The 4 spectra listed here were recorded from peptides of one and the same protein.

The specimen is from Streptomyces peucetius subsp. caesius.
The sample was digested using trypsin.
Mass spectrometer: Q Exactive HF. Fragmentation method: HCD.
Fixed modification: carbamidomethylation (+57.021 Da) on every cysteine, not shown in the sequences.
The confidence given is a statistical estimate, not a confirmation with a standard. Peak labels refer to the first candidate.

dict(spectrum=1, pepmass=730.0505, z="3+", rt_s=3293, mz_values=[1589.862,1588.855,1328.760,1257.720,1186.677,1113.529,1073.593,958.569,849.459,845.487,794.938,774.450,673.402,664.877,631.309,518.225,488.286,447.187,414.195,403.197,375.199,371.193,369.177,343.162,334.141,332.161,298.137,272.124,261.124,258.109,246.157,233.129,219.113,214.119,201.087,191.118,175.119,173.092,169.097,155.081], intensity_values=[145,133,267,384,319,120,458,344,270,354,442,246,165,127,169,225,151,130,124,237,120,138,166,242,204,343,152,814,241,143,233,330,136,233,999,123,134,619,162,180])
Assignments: 173.092: a(2), 175.119: y(1), 201.087: b(2), 214.119: internal-AAA, 233.129: internal-PY-CO, 246.157: y(2), 258.109: internal-AAD, 261.124: internal-PY, 272.124: b(3), 332.161: internal-PYA, 343.162: b(4), 371.193: internal-AALD, 375.199: y(3), 403.197: internal-PYAA, 414.195: b(5), 447.187: internal-ADPY, 488.286: y(4), 631.309: internal-PYAALD, 664.877: y(13)^2, 673.402: y(6), 774.450: y(7), 794.938: y(15)^2, 845.487: y(8), 958.569: y(9), 1073.593: y(10), 1186.677: y(11), 1257.720: y(12), 1328.760: y(13), 1588.855: y(15), 1589.862: y(15) isotope
Sequence: AEAAAADPYAALDLATGKLEAR
ID confidence: almost certain, 99%

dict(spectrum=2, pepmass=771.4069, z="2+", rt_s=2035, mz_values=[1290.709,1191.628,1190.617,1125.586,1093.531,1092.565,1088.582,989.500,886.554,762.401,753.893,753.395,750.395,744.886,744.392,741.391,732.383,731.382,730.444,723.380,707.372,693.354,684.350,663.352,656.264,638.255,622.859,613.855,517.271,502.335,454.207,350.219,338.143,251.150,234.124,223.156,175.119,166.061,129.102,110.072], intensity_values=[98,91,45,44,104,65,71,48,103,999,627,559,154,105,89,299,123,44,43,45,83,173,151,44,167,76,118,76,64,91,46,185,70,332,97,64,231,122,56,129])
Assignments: 175.119: y(1), 454.207: b(4), 502.335: y(4), 613.855: y(10)-H2O^2, 622.859: y(10)^2, 638.255: b(6)-H2O, 656.264: b(6), 684.350: b(12)^2, 707.372: y(12)-NH3^2, 730.444: y(6), 762.401: p-H2O^2, 886.554: y(7)
Sequence: (-17.03)-QADRSDRVEITLR
ID confidence: almost certain, 99%

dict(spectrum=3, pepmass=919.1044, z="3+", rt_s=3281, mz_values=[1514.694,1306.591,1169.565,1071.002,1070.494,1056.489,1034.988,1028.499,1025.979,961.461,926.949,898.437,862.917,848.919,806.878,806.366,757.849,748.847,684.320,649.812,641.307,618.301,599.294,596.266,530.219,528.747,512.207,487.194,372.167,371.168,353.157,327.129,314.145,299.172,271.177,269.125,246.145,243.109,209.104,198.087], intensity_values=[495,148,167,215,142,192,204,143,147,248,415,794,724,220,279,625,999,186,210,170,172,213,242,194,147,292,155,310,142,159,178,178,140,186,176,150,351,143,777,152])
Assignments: 209.104: b(2), 243.109: internal-GGAG, 246.145: y(3), 299.172: y(4)-H2O, 372.167: b(3), 487.194: b(4), 528.747: b(9)^2, 649.812: b(11)^2, 748.847: b(13)-H2O^2, 757.849: b(13)^2, 806.366: b(14)^2, 862.917: b(15)^2, 898.437: b(16)^2, 926.949: b(17)^2, 961.461: b(18)-H2O^2, 1025.979: b(19)-H2O^2, 1028.499: a(9), 1034.988: b(19)^2, 1056.489: b(9), 1070.494: b(20)^2, 1071.002: b(20)^2 isotope, 1169.565: b(10), 1514.694: b(13)
Sequence: HAYDYGVIHLETDPLAGSEAGGAGGALGG
ID confidence: almost certain, 99%

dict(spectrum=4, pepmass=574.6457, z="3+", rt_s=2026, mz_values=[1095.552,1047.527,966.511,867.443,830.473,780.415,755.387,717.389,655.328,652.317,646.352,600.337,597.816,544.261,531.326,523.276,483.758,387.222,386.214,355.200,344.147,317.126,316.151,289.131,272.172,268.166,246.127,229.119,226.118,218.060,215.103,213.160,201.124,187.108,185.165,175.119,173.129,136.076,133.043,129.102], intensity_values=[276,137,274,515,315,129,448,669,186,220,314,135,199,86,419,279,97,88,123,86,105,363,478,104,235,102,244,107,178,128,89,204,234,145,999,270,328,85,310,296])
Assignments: 173.129: internal-IS-CO, 175.119: y(1), 185.165: a(2), 187.108: internal-VS, 201.124: internal-IS, 213.160: b(2), 215.103: internal-DV, 229.119: internal-LD, 272.172: y(2), 316.151: internal-SLD, 344.147: internal-DVE, 386.214: y(3), 483.758: y(8)^2, 523.276: y(4), 597.816: y(10)^2, 652.317: y(5), 655.328: y(11)^2, 755.387: y(13)^2, 780.415: y(6), 867.443: y(7), 966.511: y(8), 1095.552: y(9)
Sequence: VISLDVEVSKEHNPR
ID confidence: almost certain, 99%

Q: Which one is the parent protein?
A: Ribosome hibernation promoting factor (raiA, A0ABY6I600).

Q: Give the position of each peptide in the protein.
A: VISLDVEVSKEHNPR (36-50), QADRSDRVEITLR (51-63), AEAAAADPYAALDLATGKLEAR (71-92), HAYDYGVIHLETDPLAGSEAGGAGGALGG (202-230).

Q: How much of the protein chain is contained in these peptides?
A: Coverage by residue: 79 of 230 (34%).